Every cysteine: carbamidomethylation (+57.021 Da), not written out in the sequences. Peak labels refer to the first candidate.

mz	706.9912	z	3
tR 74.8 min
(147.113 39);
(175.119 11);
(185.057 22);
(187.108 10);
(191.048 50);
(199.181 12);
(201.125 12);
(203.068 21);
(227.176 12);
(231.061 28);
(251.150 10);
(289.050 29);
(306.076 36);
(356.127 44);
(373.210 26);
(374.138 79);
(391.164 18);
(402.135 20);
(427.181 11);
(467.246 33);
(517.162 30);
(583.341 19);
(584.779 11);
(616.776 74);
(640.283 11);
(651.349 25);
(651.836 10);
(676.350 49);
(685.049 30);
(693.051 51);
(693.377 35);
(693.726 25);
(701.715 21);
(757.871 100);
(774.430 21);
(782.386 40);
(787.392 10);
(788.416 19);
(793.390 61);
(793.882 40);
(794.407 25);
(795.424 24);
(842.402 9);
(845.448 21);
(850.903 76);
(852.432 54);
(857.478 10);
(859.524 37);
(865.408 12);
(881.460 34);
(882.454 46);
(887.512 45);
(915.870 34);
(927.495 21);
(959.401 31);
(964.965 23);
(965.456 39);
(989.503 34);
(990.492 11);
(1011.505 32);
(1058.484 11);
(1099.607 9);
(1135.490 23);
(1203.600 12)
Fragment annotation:
147.11: y1
583.34: y4
795.42: y6
852.43: y7
989.50: y8
1203.60: y10
651.84: y11^2
757.87: y13^2
793.39: y14^2
850.90: y15^2
964.97: y17^2
191.05: b1
306.08: b2
842.40: y15-17^2
391.16: a3
427.18: internal-PDVD
Candidate: [Carbamyl]-M[Oxidation]DIDAPDVDVHGPDWHLK
P(correct): 0.99
Lower-ranked matches: nothing close
Modified residues: carbamylation on the N-terminus and oxidation on M1
Formula: C92H135N25O31S
Theoretical neutral mass: 2117.9477 Da
Precursor error: +1.9 ppm
Backbone bonds with an ion: 12 of 17
Observed mass: 2117.952 Da
Residues the ladder does not order: P6-D7, D9-V10, P13-D14, W15-L17

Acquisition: This sample is of Homo sapiens origin. Protease: trypsin. Fragmentation mode: HCD.